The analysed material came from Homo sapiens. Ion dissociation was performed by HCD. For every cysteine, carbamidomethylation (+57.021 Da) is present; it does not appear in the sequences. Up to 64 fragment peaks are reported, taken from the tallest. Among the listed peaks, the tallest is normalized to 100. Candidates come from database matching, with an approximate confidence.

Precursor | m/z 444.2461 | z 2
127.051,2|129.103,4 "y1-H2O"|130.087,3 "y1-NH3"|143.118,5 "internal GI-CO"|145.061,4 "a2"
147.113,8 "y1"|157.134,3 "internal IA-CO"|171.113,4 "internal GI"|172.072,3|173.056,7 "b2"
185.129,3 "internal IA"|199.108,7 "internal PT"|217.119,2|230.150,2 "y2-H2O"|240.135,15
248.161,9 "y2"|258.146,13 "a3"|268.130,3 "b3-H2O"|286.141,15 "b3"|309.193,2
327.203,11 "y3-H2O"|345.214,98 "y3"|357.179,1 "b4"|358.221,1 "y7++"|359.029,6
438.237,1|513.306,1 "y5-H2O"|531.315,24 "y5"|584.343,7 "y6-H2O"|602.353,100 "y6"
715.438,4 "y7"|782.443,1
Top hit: DGIASVPTK (firm, 99%)
PTMs: none | Elemental formula: C38H66N10O14 | Theoretical neutral mass: 886.4760 Da | Precursor mass error: +1.9 ppm | Intensity explained: 92% | Protein's organism: Homo sapiens | Order not fixed by the main ion series: D1-G2, S5-V6